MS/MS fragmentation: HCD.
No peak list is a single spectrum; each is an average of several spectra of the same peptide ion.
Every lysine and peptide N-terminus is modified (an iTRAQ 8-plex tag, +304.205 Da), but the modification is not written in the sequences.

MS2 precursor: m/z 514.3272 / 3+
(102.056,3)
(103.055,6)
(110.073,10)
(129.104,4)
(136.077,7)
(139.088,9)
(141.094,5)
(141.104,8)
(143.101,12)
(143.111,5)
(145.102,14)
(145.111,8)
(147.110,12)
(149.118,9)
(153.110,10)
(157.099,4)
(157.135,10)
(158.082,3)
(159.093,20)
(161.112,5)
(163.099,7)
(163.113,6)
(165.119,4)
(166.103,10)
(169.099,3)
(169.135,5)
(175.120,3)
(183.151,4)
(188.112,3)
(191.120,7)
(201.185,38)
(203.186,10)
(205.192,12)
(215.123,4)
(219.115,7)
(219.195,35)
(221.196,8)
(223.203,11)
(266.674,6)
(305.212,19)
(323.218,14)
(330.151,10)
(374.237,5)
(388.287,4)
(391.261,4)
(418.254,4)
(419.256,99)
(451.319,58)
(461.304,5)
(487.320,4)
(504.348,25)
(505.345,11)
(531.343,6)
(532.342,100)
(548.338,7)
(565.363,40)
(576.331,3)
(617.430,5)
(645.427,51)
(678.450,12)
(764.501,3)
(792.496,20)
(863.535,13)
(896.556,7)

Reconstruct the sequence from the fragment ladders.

Precursor neutral mass is 1539.960 Da (m/z 514.3272, charge state 3+).

y series, reading in from the C-terminus, initial value water plus a proton (19.018):
y1 451.319: +432.301 = K(+304.21)
y2 565.363: +114.044 = N
y3 678.450: +113.087 = L/I
y5 896.556: +218.106 = a gap that may be A + F (this step gives no order)
The whole peptide (MH+) lies 644.41 above the last y ion, matching residues left unassigned

b ladder as read from the N-terminus, with a proton (1.007) as the base:
b1 419.256: +418.249 = N with the terminal +304.21
b2 532.342: +113.086 = L/I
b3 645.427: +113.085 = L/I
b4 792.496: +147.069 = F
b5 863.535: +71.039 = A
MH+ minus water minus the last b ion: 659.42 = residues left unassigned

The spectrum matches NIIFAINK, whose calculated mass is 1539.960 Da. Note that the steps do not separate L from I.

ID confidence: near certain, 99%
Ions assigned:
- y1 +K, 451.319
- y2 +N, 565.363
- y3 +I, 678.450
- y5 +FA, 896.556
- b1 +N, 419.256
- b2 +I, 532.342
- b3 +I, 645.427
- b4 +F, 792.496
- b5 +A, 863.535
- y2-NH3, 548.338
- a1, 391.261
- a2, 504.348
- a3, 617.430
- a4, 764.501
- int. FA-CO, 191.120
- int. FA, 219.115
- tag ion, 305.212
- a2 isotope, 505.345